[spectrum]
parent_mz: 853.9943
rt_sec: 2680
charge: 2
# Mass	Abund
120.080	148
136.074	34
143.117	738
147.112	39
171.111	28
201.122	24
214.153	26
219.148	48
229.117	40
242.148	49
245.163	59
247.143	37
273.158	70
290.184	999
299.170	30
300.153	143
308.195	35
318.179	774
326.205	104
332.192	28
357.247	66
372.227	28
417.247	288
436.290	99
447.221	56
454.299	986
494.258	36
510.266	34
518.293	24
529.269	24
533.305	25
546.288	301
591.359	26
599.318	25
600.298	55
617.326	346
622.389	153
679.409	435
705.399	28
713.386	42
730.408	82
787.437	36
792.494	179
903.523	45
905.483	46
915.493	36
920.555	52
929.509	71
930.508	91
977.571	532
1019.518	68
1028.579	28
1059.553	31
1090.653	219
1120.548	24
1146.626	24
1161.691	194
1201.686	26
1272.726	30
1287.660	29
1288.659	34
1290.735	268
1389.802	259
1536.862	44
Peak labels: 147.112 = y(1) +K | 357.247 = y(3) +PL | 454.299 = y(4) +P | 622.389 = y(6) +PA | 679.409 = y(7) +G | 792.494 = y(8) +I | 920.555 = y(9) +Q | 977.571 = y(10) +G | 1090.653 = y(11) +L | 1161.691 = y(12) +A | 1290.735 = y(13) +E | 1389.802 = y(14) +V | 1536.862 = y(15) +F | 171.111 = b(1) +[Carbamidomethyl]-L | 318.179 = b(2) +F | 417.247 = b(3) +V | 546.288 = b(4) +E | 617.326 = b(5) +A | 730.408 = b(6) +L | 787.437 = b(7) +G | 915.493 = b(8) +Q | 1028.579 = b(9) +I | 436.290 = y(4)-H2O | 903.523 = y(9)-NH3 | 1272.726 = y(13)-H2O | 599.318 = b(5)-H2O | 143.117 = a(1) | 290.184 = a(2) | 518.293 = a(4) | 201.122 = internal VE-CO | 214.153 = internal QI-CO | 219.148 = internal FV-CO | 229.117 = internal VE | 242.148 = internal QI | 247.143 = internal FV | 299.170 = internal LGQ | 300.153 = internal VEA | 308.195 = internal PPL | 447.221 = internal FVEA | 120.080 = Imm-F
Sequence: [Carbamidomethyl]-LFVEALGQIGPAPPLK
Confidence: 65%
Not ruled out: other - 35%
Precursor neutral mass: 1705.974 Da

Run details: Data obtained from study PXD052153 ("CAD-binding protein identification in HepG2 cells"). Sample organism: Homo sapiens. Conditions of this sample: strain: HepG2; material: cell lysate; genotype: stable expression of FLAG-tagged CAD; treatment: pull-down with bait FLAG-CAD; extract: anti-FLAG M2 affinity purification, on-bead tryptic digest. The protein sample was treated with trypsin for digestion. The peptide ions were fragmented by HCD; the mass spectrometer was Q Exactive.